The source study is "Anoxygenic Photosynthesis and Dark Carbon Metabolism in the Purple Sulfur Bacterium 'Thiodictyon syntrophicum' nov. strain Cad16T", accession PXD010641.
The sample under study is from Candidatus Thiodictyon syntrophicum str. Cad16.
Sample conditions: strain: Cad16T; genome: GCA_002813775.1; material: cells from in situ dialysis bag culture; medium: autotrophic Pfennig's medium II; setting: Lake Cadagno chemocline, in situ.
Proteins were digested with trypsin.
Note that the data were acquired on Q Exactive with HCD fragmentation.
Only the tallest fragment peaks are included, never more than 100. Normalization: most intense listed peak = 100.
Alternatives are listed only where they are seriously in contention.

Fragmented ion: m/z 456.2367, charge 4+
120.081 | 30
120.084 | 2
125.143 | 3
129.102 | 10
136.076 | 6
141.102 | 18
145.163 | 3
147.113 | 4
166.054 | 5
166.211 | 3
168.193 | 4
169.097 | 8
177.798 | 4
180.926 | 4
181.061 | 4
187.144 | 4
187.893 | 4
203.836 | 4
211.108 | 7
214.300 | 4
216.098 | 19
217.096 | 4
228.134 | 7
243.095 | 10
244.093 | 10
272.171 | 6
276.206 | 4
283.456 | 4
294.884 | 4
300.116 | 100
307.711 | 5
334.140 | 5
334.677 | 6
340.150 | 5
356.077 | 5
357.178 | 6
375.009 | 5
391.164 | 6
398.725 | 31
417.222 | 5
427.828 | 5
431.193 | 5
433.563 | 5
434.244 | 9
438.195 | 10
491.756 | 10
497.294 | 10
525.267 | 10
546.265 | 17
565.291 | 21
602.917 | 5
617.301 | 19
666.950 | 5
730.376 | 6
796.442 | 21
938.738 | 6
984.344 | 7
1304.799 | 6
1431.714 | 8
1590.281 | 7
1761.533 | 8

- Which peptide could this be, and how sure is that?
  LNEPAPAFDAPTTHGRK
How sure: 0.99

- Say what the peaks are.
  imm. F (120.081) | y1-18 (129.102) | y1 (147.113) | b2-17 (211.108) | b2 (228.134) | int AFD (334.140) | b3-17 (340.150) | b3 (357.178) | y7(2+) (398.725) | int PAFD (431.193) | y8(2+) (434.244) | y9(2+) (491.756) | y4 (497.294) | b5 (525.267) | y10(2+) (565.291) | y7 (796.442)

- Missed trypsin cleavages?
  1, on the C-terminal side of R16.